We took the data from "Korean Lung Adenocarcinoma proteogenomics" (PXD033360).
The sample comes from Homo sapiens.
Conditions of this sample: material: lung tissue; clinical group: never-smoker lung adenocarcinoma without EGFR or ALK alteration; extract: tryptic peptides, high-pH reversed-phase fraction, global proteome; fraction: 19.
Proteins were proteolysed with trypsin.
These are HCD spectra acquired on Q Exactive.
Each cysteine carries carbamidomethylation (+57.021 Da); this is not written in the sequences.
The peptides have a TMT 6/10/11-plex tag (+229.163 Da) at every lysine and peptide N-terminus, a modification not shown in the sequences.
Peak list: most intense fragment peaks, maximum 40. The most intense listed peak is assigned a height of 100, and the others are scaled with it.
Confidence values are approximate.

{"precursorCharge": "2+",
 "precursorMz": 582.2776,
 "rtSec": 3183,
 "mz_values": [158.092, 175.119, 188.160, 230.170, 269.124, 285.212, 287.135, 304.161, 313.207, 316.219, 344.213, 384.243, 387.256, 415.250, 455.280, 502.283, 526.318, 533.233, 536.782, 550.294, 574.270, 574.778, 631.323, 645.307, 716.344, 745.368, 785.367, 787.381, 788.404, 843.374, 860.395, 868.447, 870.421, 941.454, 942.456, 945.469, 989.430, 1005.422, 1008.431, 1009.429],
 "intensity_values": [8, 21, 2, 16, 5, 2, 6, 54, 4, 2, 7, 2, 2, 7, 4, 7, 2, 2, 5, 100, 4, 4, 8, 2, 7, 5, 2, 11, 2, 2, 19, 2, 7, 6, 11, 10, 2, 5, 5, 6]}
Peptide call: NASENDER
Posterior probability: 0.99
Molecular formula: C42[13C]4H75N14[15N]O20
Share of listed intensity explained: 44%
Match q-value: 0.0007
Source protein: Activity-dependent neuroprotector homeobox protein (ADNP, Q9H2P0)
Explained peaks: 304.16 [y2]; 175.12 [y1]; 860.40 [b6]; 230.17 [tag ion]; 158.09 [y1-NH3]; 631.32 [b4]; 415.25 [b2]; 344.21 [b1]; 502.28 [b3]; 287.14 [y2-NH3]; 745.37 [b5]; 387.26 [a2]; 843.37 [b6-NH3]; 989.43 [b7]; 533.23 [y4]; 316.22 [a1]